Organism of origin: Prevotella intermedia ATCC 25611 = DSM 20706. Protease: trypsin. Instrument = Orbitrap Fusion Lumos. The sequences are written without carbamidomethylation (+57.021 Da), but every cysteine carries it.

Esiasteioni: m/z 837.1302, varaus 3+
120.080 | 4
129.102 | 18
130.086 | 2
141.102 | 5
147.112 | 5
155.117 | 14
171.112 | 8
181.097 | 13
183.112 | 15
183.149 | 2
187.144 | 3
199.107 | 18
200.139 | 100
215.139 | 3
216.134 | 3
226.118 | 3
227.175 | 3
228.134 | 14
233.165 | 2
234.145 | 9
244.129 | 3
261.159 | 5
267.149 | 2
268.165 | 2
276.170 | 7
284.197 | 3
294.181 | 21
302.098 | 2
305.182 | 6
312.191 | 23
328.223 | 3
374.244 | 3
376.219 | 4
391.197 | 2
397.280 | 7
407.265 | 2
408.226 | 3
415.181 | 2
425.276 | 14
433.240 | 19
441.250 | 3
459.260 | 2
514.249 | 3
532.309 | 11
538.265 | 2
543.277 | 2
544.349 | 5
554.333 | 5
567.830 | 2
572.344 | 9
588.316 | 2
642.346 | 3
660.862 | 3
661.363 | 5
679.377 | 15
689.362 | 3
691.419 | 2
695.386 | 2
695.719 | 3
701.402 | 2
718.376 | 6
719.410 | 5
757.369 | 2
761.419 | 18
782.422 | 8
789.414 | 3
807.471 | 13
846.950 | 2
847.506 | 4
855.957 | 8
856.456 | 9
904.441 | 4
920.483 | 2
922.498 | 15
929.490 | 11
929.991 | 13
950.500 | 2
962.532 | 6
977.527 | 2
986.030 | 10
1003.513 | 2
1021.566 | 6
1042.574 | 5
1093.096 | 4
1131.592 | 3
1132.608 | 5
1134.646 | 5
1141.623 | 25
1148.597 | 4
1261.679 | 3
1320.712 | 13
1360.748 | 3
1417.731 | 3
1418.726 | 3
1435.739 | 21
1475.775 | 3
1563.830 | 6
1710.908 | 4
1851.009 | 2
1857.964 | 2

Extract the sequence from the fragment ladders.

Precursor m/z 837.1302 at 3+ works out to 2508.369 Da neutral mass.

Here is the y series, read from the C-terminus and starting from water plus a proton (19.018):
y1 147.112: +128.094 = K
y2 234.145: +87.033 = S
y3 305.182: +71.037 = A
y4 376.219: +71.037 = A
y5 433.240: +57.021 = G
y6 532.309: +99.069 = V
y7 679.377: +147.068 = F
y8 807.471: +128.094 = K
y9 922.498: +115.027 = D
y10 1021.566: +99.068 = V
y11 1134.646: +113.080 = L/I
y 1320.712: +186.066 = tentatively W, or A + D, or E + G, order unknown
y 1435.739: +115.027 = a mass that would fit D
y 1563.830: +128.091 = K
y 1710.908: +147.078 = F
y 1857.964: +147.056 = F
Difference between MH+ and the last y ion: 651.41 = a stretch of undetermined residues

That gives [gap 651.41]FFK[gap 115.027][gap 186.066]LVDKFVGAASK; these steps do not settle the rest. Leu and Ile weigh the same, so both are written L.

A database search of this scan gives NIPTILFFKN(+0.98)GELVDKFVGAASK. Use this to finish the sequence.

651.41 Da is NIPTIL, whose residues add up to 651.396.
115.027 Da is N(+0.98), whose residues add up to 115.027.
186.066 Da is GE, whose residues add up to 186.064.
Whole peptide: calculated 2508.363 Da, measured 2508.369.

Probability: 99%
Peak assignments: 120.08 = imm. F | 129.10 = y1-H2O | 130.09 = y1-NH3 | 147.11 = y1 | 171.11 = internal-PT-CO | 181.10 = internal-PT-H2O | 187.14 = internal-TI-CO | 199.11 = internal-PT | 200.14 = a2 | 215.14 = internal-TI | 216.13 = y2-H2O | 227.18 = internal-IL | 228.13 = b2 | 233.17 = internal-LF-CO | 234.15 = y2 | 244.13 = internal-KN(+0.98) | 261.16 = internal-LF | 276.17 = internal-FK | 294.18 = internal-IPT-H2O | 302.10 = internal-N(+0.98)GE | 305.18 = y3 | 312.19 = internal-IPT | 328.22 = internal-TIL | 374.24 = internal-ILF | 376.22 = y4 | 391.20 = internal-FKN(+0.98) | 408.23 = b4-H2O | 415.18 = internal-N(+0.98)GEL | 425.28 = internal-IPTI | 433.24 = y5 | 532.31 = y6 | 538.27 = internal-FFKN(+0.98) | 567.83 = y11++ | 572.34 = internal-PTILF | 660.86 = y13++ | 661.36 = y7-H2O | 679.38 = y7 | 718.38 = y14++ | 719.41 = internal-PTILFF | 761.42 = y21+++ | 782.42 = y15++ | 807.47 = y8 | 846.95 = y16-H2O++ | 855.96 = y16++ | 856.46 = y16++ 13C | 920.48 = y17-H2O++ | 922.50 = y9 | 929.49 = y17++ | 929.99 = y17++ 13C | 977.53 = y18-NH3++ | 986.03 = y18++ | 1021.57 = y10 | 1042.57 = y19++ | 1093.10 = y20++ | 1132.61 = y21-H2O++ | 1134.65 = y11 | 1141.62 = y21++ | 1320.71 = y13 | 1417.73 = y14-H2O | 1418.73 = y14-NH3 | 1435.74 = y14 | 1563.83 = y15 | 1710.91 = y16 | 1857.96 = y17